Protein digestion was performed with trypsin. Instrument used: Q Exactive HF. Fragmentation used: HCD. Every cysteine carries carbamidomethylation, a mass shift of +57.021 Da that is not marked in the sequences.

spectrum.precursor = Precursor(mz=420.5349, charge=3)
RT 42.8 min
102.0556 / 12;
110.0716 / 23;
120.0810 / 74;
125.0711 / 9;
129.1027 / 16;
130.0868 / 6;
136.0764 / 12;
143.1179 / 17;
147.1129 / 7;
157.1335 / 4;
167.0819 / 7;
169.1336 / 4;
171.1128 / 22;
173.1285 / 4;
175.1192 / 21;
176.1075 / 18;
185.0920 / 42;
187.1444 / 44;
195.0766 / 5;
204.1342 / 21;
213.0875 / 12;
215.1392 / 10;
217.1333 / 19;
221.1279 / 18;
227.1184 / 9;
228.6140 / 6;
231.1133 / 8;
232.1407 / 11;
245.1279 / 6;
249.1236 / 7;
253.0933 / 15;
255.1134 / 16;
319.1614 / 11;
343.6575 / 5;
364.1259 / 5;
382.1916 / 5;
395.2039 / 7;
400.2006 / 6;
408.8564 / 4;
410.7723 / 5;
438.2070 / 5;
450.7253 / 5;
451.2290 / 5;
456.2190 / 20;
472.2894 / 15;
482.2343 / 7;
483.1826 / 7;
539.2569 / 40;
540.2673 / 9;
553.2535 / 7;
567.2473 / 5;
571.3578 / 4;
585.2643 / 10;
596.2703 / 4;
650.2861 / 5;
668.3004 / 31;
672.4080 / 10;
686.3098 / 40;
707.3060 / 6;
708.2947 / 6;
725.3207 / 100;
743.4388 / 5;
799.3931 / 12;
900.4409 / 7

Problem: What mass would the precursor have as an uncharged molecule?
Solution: 1258.583 Da, from (m/z − 1.00728) × 3.

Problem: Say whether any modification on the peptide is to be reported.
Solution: None.

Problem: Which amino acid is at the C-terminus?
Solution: Lysine, written K.

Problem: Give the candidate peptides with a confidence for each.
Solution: DPFTLTEHDGK
Certainty: 99%
Other candidates: none in contention

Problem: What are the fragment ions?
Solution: 147.1129: y1+; 204.1342: y2+; 319.1614: y3+; 456.2190: y4+; 228.6140: y4++; 585.2643: y5+; 686.3098: y6+; 343.6575: y6++; 799.3931: y7+; 400.2006: y7++; 900.4409: y8+; 450.7253: y8++; 382.1916: y10+++; 213.0875: b2+; 129.1027: y1-H2O+; 130.0868: y1-NH3+; 438.2070: y4-H2O+; 567.2473: y5-H2O+; 668.3004: y6-H2O+; 195.0766: b2-H2O+; 185.0920: a2+; 483.1826: TEHD internal; 102.0556: immonium E; 110.0716: immonium H; 120.0810: immonium F; 451.2290: y8++ M+1